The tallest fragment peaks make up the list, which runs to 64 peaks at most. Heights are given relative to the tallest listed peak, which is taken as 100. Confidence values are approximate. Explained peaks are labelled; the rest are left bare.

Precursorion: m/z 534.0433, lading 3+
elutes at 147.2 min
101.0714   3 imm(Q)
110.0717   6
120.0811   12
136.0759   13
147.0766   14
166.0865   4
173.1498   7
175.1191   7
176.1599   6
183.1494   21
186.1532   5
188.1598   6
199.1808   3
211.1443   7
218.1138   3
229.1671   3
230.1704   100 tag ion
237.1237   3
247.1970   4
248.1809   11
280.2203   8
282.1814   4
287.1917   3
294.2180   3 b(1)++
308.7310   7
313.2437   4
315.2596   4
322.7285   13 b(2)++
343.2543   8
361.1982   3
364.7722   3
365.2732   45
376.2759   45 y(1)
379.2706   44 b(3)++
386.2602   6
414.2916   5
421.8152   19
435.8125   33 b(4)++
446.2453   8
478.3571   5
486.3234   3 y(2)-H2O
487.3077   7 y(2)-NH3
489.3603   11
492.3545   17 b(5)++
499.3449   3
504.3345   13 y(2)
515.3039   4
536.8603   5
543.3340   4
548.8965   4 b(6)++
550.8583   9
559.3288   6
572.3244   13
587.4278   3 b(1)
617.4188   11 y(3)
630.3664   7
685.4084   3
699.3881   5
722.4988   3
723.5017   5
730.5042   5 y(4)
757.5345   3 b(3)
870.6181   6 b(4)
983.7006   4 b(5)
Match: (tmt)-K(tmt)GLLLLQK(tmt)
Assignment confidence: high, 99%
Not ruled out: none close
Mods: a TMT 6/10/11-plex tag on the N-terminus, a TMT 6/10/11-plex tag on K1 and a TMT 6/10/11-plex tag on K8; Molecular formula: C67[13C]12H141N14[15N]3O16; Theoretical neutral mass: 1599.1056 Da; Precursor error: +1.6 ppm; Matched intensity: 48%; Bond coverage: 7 of 7; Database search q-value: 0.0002; From protein: Uncharacterized protein (EMIHUDRAFT_200144, R1FV97); Species: Emiliania huxleyi; Residues the ladder does not order: none

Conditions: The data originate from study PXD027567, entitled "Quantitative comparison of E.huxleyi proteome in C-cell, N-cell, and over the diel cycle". This one is from Emiliania huxleyi. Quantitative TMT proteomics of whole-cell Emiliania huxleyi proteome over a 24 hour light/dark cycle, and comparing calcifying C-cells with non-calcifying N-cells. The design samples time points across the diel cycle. Cleaved with trypsin. The instrument was Q Exactive HF, and the fragmentation method was HCD.